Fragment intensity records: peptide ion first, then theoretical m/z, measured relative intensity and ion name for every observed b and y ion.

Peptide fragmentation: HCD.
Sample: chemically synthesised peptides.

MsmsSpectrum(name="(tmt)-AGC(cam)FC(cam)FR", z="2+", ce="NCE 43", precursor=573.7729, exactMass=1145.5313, mz_values=np.array([175.1190, 301.2073, 322.1874, 358.2288, 482.2180, 518.2595, 629.2864, 665.3278, 825.3585, 846.3386]), intensity_values=np.array([100.0, 15.0, 11.0, 15.0, 9.0, 73.0, 5.0, 26.0, 13.0, 12.0]), assignment=["y1", "b1", "y2", "b2", "y3", "b3", "y4", "b4", "b5", "y6"])

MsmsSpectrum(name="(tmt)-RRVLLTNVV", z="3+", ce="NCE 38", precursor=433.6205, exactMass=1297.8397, mz_values=np.array([118.0863, 217.1547, 271.6898, 321.2241, 377.7661, 386.2713, 434.3081, 484.8320, 541.8535, 1082.6996]), intensity_values=np.array([14.0, 2.0, 2.0, 2.0, 3.0, 2.0, 6.0, 12.0, 100.0, 2.0]), assignment=["y1", "y2", "b2^2", "b3^2", "b4^2", "b1", "b5^2", "b6^2", "b7^2", "b7"])

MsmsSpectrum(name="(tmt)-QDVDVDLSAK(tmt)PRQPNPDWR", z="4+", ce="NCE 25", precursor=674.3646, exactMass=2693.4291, mz_values=np.array([175.1190, 361.1983, 473.2557, 583.2967, 598.6706, 637.6948, 670.0458, 687.3511, 708.0601, 708.3781, 741.4008, 765.4324, 778.7533, 779.7432, 840.7797, 840.9602, 901.4465, 955.0157]), intensity_values=np.array([1.0, 55.0, 2.0, 1.0, 18.0, 1.0, 3.0, 5.0, 1.0, 1.0, 2.0, 3.0, 100.0, 24.0, 2.0, 2.0, 10.0, 1.0]), assignment=["y1", "y2", "b2", "y9^2", "y13^3", "b13^3", "b14^3", "b4", "b15^3", "y16^3", "y17^3", "b10^2", "b17^3", "y18^3", "b18^3", "y12^2", "b6", "y14^2"])

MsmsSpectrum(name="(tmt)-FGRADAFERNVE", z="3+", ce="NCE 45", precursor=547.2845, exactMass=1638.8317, mz_values=np.array([148.0604, 247.1288, 295.6842, 331.2028, 377.2386, 388.7163, 424.2348, 434.2601, 497.7690, 517.2729, 562.2903, 640.3409, 646.3155, 776.4252, 793.3839, 864.4210, 979.4479, 1050.4851, 1123.5734]), intensity_values=np.array([20.0, 7.0, 30.0, 4.0, 18.0, 100.0, 19.0, 16.0, 21.0, 15.0, 26.0, 1.0, 10.0, 2.0, 9.0, 21.0, 5.0, 4.0, 2.0]), assignment=["y1", "y2", "b3^2", "b4^2", "b1", "b5^2", "b6^2", "b2", "b7^2", "y4", "b8^2", "b9^2", "y5", "b5", "y6", "y7", "y8", "y9", "b8"])

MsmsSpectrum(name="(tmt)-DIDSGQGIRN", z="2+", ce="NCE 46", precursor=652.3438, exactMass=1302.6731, mz_values=np.array([133.0608, 289.1619, 345.1971, 402.2459, 458.2812, 459.2674, 573.3082, 587.3260, 644.3475, 660.3402, 717.3616, 731.3795, 845.4202, 846.4064, 902.4417, 959.4905]), intensity_values=np.array([3.0, 10.0, 71.0, 5.0, 23.0, 10.0, 73.0, 4.0, 9.0, 31.0, 37.0, 100.0, 30.0, 20.0, 40.0, 34.0]), assignment=["y1", "y2", "b1", "y3", "b2", "y4", "b3", "y5", "y6", "b4", "b5", "y7", "b6", "y8", "b7", "y9"])

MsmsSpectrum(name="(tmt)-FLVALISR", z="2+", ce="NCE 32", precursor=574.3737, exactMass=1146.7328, mz_values=np.array([175.1190, 262.1510, 375.2350, 377.2386, 488.3191, 490.3227, 559.3562, 589.3911, 658.4246, 660.4282, 771.5087, 773.5123, 886.5963, 973.6284]), intensity_values=np.array([61.0, 7.0, 5.0, 42.0, 7.0, 31.0, 31.0, 36.0, 33.0, 68.0, 56.0, 100.0, 41.0, 28.0]), assignment=["y1", "y2", "y3", "b1", "y4", "b2", "y5", "b3", "y6", "b4", "y7", "b5", "b6", "b7"])

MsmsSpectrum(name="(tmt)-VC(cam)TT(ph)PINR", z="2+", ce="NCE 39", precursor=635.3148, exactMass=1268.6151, mz_values=np.array([175.1190, 289.1619, 329.2386, 402.2459, 489.2693, 499.2987, 590.3170]), intensity_values=np.array([43.0, 14.0, 29.0, 1.0, 17.0, 100.0, 8.0]), assignment=["y1", "y2", "b1", "y3", "b2", "y4", "b3"])

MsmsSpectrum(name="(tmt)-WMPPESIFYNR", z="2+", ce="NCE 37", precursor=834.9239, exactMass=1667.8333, mz_values=np.array([175.1190, 289.1619, 416.2495, 452.2252, 513.2562, 547.2900, 561.7825, 599.2936, 644.3428, 712.3777, 799.4097, 870.4381, 928.4523, 957.4702, 1025.5051, 1070.5542, 1122.5579, 1217.6227, 1253.5983, 1494.7289]), intensity_values=np.array([18.0, 4.0, 100.0, 5.0, 2.0, 63.0, 5.0, 7.0, 4.0, 3.0, 16.0, 5.0, 3.0, 9.0, 14.0, 6.0, 59.0, 2.0, 17.0, 1.0]), assignment=["y1", "y2", "b1", "y3", "y8^2", "b2", "y9^2", "y4", "b3", "y5", "y6", "b5", "y7", "b6", "y8", "b7", "y9", "b8", "y10", "b10"])

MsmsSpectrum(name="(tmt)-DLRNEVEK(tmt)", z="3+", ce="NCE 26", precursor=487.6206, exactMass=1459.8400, mz_values=np.array([307.6948, 345.1971, 364.7163, 376.2757, 429.2375, 478.7718, 505.3183, 543.2931, 558.8323, 604.3867, 733.4293, 847.4723]), intensity_values=np.array([8.0, 37.0, 4.0, 5.0, 18.0, 4.0, 15.0, 4.0, 100.0, 11.0, 2.0, 2.0]), assignment=["b3^2", "b1", "b4^2", "y1", "b5^2", "b6^2", "y2", "b7^2", "y7^2", "y3", "y4", "y5"])

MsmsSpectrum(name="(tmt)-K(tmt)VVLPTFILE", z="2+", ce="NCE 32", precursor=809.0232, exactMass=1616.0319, mz_values=np.array([148.0604, 261.1445, 374.2286, 498.3545, 548.8784, 587.4281, 622.4125, 678.9546, 686.4965, 719.3974, 735.4966, 785.5649, 898.6490, 1096.7494, 1243.8179, 1356.9019]), intensity_values=np.array([2.0, 10.0, 1.0, 3.0, 31.0, 2.0, 100.0, 70.0, 2.0, 2.0, 12.0, 6.0, 12.0, 3.0, 5.0, 2.0]), assignment=["y1", "y2", "y3", "b5^2", "b6^2", "b1", "b7^2", "b8^2", "b2", "y6", "b9^2", "b3", "b4", "b6", "b7", "b8"])

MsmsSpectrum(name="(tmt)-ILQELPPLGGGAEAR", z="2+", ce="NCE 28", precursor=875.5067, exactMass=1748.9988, mz_values=np.array([175.1190, 246.1561, 343.2543, 456.3383, 462.7485, 503.2572, 560.2787, 584.3969, 617.3002, 713.4395, 730.3842, 826.5236, 923.5764, 924.4897, 1037.5739, 1133.7131, 1166.6165, 1294.6750, 1375.8147, 1407.7590, 1504.8573, 1575.8944]), intensity_values=np.array([10.0, 30.0, 49.0, 29.0, 2.0, 1.0, 3.0, 20.0, 6.0, 49.0, 2.0, 96.0, 5.0, 100.0, 21.0, 3.0, 10.0, 13.0, 1.0, 19.0, 6.0, 2.0]), assignment=["y1", "y2", "b1", "b2", "y10^2", "y5", "y6", "b3", "y7", "b4", "y8", "b5", "b6", "y10", "y11", "b8", "y12", "y13", "b12", "y14", "b13", "b14"])

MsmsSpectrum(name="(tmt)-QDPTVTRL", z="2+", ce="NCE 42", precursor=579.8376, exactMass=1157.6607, mz_values=np.array([132.1019, 288.2030, 358.2288, 389.2507, 473.2557, 488.3191, 514.2903, 570.3085, 589.3668, 671.3562, 686.4196, 770.4246, 801.4465, 871.4723]), intensity_values=np.array([1.0, 2.0, 22.0, 3.0, 100.0, 1.0, 3.0, 5.0, 1.0, 22.0, 77.0, 8.0, 3.0, 3.0]), assignment=["y1", "y2", "b1", "y3", "b2", "y4", "b7^2", "b3", "y5", "b4", "y6", "b5", "y7", "b6"])

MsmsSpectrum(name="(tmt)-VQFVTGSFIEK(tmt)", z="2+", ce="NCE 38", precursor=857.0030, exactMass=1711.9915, mz_values=np.array([329.2386, 376.2757, 457.2972, 505.3183, 604.3656, 618.4024, 703.4340, 765.4708, 804.4817, 852.5028, 861.5032, 909.5243, 948.5352, 1010.5720, 1095.6036, 1109.6404, 1208.6876, 1256.7089, 1337.7302, 1384.7673]), intensity_values=np.array([100.0, 76.0, 86.0, 39.0, 50.0, 17.0, 30.0, 11.0, 13.0, 8.0, 8.0, 19.0, 11.0, 26.0, 8.0, 12.0, 6.0, 9.0, 4.0, 6.0]), assignment=["b1", "y1", "b2", "y2", "b3", "y3", "b4", "y4", "b5", "y5", "b6", "y6", "b7", "y7", "b8", "y8", "b9", "y9", "b10", "y10"])